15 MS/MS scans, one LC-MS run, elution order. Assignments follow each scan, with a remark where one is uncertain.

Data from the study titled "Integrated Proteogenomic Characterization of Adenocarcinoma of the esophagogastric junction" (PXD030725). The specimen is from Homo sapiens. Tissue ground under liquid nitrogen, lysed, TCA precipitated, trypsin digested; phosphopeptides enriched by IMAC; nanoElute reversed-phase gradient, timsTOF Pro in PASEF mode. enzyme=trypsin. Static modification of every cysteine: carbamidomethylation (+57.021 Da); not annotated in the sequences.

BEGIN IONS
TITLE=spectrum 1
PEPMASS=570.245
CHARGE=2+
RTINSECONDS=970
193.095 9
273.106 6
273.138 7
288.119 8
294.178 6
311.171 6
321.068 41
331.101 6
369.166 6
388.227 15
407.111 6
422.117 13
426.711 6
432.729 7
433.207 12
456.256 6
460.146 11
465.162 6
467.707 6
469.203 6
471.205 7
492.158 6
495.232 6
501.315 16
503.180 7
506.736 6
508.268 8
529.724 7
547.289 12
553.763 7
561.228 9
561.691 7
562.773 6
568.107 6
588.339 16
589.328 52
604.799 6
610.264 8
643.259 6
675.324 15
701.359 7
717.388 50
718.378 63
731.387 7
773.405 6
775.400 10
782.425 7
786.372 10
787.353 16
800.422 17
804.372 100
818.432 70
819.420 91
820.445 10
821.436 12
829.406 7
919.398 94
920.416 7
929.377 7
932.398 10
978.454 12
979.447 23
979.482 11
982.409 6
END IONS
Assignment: unassigned

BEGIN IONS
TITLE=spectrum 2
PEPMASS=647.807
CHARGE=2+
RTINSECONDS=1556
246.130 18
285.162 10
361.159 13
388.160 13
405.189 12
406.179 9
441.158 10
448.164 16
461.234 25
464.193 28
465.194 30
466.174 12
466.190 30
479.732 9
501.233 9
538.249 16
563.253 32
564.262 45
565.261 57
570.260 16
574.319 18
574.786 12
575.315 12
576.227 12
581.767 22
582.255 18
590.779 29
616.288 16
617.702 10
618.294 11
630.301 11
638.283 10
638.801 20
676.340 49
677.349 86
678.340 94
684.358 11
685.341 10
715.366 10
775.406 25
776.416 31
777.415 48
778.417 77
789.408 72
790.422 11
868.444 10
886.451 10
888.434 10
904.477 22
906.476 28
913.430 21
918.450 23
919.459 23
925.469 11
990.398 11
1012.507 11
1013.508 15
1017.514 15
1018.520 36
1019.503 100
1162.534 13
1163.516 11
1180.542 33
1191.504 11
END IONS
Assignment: no reliable match
Seems to contain ions of: EFTESQLQEGK (2+, m/z 648.30): y4 461.23, y5 574.32, y7 789.41, y8 918.45, y9 1019.50

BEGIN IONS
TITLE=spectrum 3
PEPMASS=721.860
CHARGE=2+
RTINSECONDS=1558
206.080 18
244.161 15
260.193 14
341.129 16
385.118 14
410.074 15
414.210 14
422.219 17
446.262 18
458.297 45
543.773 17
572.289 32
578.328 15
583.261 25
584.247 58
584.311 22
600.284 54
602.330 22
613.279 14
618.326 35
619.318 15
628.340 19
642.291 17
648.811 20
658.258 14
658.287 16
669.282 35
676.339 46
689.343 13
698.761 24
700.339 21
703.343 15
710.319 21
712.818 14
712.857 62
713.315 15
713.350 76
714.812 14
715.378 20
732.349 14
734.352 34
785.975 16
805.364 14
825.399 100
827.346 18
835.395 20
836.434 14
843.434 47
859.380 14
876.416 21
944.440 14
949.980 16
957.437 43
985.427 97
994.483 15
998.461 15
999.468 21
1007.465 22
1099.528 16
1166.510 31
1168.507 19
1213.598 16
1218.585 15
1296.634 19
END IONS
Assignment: unassigned

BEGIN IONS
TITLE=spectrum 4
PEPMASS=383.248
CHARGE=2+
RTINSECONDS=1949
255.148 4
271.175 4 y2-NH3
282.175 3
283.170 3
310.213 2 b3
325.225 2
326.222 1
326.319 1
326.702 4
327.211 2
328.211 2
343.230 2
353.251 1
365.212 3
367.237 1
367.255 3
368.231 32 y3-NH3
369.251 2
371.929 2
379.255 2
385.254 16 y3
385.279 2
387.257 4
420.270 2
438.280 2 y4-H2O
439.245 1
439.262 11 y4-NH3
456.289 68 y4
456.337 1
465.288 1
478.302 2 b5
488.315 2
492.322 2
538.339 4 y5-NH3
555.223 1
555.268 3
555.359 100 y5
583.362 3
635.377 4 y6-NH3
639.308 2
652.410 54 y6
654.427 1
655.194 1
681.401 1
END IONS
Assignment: LPVAPLR
Chance of being right: 0.90
Alternative assignments: n/a
Mods: none
Calculated mass: 764.4909 Da
Protein match: Complement C1s subcomponent (C1S, P09871)
Taxon: Homo sapiens

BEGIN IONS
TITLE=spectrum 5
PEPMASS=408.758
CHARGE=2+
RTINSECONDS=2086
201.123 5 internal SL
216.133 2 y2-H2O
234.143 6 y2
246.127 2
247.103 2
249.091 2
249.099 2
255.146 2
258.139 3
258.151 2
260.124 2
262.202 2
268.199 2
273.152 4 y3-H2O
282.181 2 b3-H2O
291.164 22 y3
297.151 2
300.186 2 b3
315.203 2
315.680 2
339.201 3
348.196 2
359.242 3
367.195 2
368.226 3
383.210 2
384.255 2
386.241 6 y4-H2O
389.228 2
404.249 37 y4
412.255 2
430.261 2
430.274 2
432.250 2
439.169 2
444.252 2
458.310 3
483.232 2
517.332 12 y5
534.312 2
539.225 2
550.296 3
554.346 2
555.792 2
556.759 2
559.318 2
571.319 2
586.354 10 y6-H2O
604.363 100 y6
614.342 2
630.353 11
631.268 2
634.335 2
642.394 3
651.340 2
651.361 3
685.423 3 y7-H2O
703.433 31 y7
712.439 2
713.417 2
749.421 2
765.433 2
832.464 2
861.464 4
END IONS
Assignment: LVSLIGSK
Chance of being right: 0.95
Alternative assignments: n/a
Mods: none
Calculated mass: 815.5117 Da
Protein match: Proteasome subunit alpha type-1 (PSMA1, P25786)
Taxon: Homo sapiens

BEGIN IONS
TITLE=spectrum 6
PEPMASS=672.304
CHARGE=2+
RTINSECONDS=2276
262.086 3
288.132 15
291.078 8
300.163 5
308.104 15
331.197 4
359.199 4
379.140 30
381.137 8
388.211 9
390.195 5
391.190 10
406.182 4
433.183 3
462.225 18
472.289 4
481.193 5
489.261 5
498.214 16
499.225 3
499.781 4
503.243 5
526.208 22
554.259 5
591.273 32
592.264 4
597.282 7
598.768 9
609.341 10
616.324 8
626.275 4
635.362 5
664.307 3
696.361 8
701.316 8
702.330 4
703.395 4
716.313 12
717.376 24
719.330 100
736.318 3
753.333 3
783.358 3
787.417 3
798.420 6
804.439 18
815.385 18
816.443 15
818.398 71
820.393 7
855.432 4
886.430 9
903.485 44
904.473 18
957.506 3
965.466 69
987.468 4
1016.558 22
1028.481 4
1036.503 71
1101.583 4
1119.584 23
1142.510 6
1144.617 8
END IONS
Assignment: unidentified

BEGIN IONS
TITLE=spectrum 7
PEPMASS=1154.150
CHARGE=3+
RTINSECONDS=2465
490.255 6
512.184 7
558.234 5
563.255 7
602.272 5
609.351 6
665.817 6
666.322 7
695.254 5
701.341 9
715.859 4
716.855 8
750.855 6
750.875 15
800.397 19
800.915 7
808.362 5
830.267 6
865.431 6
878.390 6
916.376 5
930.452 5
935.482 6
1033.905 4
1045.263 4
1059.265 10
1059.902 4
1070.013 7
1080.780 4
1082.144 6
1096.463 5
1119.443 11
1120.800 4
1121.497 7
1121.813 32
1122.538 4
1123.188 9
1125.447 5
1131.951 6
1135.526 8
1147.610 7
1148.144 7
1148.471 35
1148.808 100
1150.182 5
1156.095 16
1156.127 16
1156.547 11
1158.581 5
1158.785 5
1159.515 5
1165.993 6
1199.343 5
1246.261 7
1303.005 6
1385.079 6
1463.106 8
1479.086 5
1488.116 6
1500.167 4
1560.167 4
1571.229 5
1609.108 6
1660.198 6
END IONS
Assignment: unknown

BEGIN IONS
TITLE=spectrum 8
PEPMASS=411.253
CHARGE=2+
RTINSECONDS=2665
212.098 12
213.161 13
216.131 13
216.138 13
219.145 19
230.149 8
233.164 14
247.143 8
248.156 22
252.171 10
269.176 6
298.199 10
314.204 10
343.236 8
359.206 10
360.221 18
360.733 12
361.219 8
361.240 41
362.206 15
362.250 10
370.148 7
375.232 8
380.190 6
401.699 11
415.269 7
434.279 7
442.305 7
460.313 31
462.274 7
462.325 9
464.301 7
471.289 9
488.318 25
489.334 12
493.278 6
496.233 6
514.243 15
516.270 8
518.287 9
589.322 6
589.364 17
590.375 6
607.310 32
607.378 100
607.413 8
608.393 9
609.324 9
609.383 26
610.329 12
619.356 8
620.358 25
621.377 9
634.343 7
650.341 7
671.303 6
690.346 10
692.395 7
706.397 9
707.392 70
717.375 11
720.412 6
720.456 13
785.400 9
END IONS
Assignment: no confident match

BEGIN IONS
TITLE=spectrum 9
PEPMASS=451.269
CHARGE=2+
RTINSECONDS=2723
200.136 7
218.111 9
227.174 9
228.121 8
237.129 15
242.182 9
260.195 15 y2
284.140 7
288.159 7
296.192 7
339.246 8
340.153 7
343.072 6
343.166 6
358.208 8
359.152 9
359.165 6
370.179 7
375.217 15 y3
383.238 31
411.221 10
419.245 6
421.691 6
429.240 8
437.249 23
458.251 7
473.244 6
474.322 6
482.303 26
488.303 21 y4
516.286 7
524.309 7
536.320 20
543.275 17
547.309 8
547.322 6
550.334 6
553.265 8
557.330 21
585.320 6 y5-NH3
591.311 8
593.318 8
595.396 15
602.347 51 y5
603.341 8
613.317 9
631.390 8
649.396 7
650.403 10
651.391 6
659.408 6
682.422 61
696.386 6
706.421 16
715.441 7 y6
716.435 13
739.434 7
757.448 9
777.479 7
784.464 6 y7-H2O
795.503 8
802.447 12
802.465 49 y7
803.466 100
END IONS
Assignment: VSINIDLK
Chance of being right: 0.95
Alternative assignments: n/a
Mods: none
Calculated mass: 900.5280 Da
Protein match: Intermembrane lipid transfer protein VPS13C (VPS13C, Q709C8)
Taxon: Homo sapiens

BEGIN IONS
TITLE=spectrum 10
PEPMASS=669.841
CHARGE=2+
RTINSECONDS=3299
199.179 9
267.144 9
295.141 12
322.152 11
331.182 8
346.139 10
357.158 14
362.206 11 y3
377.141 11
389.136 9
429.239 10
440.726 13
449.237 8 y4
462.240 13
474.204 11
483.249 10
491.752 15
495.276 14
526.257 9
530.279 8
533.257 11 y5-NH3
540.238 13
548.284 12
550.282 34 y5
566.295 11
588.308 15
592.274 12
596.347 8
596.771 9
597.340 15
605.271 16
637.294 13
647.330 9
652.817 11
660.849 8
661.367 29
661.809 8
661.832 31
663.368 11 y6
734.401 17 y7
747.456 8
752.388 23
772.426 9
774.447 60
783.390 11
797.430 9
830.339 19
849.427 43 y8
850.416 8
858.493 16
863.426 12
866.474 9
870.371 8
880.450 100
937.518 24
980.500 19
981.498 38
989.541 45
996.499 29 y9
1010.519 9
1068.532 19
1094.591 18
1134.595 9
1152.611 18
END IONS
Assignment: GGDLFDAITSTNK
Chance of being right: 0.90
Alternative assignments: n/a
Mods: none
Calculated mass: 1337.6463 Da
Protein match: Serine/threonine-protein kinase DCLK1 (DCLK1, O15075)
Taxon: Homo sapiens

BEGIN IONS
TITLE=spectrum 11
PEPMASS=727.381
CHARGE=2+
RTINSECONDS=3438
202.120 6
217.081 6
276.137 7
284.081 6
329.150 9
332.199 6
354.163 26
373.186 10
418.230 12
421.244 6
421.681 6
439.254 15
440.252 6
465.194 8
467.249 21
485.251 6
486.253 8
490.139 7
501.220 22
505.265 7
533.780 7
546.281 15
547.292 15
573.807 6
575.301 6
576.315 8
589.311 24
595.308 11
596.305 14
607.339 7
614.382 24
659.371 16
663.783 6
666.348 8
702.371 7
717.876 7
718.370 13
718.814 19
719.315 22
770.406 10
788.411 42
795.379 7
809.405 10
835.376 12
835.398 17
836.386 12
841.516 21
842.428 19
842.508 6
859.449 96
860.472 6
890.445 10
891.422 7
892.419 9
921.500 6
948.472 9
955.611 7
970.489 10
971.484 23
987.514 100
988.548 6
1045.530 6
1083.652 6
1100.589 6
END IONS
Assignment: not identified

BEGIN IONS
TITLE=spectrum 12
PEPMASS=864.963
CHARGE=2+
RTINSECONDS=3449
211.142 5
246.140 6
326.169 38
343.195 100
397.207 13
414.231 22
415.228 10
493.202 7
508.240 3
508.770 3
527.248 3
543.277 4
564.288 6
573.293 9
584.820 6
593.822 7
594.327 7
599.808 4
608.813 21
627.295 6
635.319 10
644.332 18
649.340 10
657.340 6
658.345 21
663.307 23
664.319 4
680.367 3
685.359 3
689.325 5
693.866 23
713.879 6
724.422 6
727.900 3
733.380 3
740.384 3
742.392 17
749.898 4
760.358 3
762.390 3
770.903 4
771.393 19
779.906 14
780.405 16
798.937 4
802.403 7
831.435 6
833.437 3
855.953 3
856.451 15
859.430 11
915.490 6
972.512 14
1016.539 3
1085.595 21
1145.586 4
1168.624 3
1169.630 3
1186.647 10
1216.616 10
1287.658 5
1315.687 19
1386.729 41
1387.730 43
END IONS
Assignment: no peptide assigned

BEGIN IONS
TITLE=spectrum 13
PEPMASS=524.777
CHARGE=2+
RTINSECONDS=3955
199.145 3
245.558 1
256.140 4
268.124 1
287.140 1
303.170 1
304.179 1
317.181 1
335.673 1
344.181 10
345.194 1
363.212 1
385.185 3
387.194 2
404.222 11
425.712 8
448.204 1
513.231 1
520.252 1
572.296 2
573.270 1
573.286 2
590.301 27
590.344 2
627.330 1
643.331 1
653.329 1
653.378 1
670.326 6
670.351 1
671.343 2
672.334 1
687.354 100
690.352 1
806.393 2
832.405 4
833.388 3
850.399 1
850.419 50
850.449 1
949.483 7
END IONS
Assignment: unknown

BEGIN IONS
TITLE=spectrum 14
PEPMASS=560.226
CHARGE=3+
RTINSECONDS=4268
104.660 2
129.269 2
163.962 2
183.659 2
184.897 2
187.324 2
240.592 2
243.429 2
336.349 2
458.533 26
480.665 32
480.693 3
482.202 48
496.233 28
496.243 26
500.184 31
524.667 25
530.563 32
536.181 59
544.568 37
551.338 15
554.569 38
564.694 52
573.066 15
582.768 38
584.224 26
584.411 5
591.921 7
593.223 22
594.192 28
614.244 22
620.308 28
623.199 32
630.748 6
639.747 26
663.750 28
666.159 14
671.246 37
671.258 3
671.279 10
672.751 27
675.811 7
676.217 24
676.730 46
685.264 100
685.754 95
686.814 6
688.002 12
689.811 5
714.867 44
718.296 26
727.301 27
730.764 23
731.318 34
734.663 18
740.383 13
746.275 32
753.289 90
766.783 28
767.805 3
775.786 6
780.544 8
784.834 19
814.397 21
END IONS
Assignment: no peptide assigned

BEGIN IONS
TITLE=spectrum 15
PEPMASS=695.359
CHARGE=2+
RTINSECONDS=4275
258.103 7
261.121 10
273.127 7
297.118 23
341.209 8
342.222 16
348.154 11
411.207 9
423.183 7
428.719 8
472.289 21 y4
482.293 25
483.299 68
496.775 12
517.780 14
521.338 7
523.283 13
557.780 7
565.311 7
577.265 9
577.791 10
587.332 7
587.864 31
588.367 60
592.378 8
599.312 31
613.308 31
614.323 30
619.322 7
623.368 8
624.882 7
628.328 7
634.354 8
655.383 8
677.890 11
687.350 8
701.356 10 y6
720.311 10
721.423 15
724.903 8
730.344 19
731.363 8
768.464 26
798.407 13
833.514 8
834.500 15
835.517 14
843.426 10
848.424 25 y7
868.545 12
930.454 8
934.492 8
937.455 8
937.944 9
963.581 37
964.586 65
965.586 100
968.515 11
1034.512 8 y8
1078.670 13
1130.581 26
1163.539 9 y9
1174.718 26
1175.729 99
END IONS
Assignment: LLEWFNDPSLR
Chance of being right: 0.85
Alternative assignments: n/a
Mods: none
Calculated mass: 1388.7089 Da
Protein match: Rap guanine nucleotide exchange factor 2 (RAPGEF2, Q9Y4G8)
Taxon: Homo sapiens